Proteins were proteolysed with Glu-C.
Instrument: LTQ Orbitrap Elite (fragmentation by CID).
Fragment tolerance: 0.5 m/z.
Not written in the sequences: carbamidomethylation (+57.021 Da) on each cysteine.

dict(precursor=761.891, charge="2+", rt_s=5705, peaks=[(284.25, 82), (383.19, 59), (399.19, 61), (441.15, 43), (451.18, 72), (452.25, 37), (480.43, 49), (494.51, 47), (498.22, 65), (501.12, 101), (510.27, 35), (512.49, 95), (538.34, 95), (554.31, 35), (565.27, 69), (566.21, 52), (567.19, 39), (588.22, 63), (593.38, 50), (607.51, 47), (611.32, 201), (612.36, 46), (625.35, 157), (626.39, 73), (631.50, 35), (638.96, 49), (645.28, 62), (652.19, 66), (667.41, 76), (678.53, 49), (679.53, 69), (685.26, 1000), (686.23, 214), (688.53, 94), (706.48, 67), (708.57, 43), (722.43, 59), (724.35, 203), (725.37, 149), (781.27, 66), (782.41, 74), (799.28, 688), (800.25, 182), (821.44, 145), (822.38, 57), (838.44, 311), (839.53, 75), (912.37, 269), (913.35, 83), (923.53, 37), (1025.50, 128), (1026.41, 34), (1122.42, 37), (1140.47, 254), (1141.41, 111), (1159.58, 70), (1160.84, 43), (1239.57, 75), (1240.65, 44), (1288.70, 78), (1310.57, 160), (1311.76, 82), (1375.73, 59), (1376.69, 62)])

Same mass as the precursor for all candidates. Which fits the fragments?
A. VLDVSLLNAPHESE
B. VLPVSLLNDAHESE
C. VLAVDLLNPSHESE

(C)
Matched b and y ions per candidate: 7 for A, 9 for B and 20 for C.

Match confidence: 99%
Peaks accounted for: 284.25 b3, 383.19 b4, 498.22 b5, 501.12 y4, 588.22 y5, 593.38 b6-18, 611.32 b6, 612.36 b6 isotope, 685.26 y6, 686.23 y6 isotope, 688.53 b13^2, 706.48 b7-18, 724.35 b7, 781.27 y7-18, 799.28 y7, 800.25 y7 isotope, 821.44 b8-17, 822.38 b8-17 isotope, 838.44 b8, 839.53 b8 isotope, 912.37 y8, 913.35 y8 isotope, 1025.50 y9, 1026.41 y9 isotope, 1122.42 y10-18, 1140.47 y10, 1141.41 y10 isotope, 1159.58 b11, 1239.57 y11, 1240.65 y11 isotope, 1288.70 b12, 1310.57 y12, 1311.76 y12 isotope, 1375.73 b13, 1376.69 b13 isotope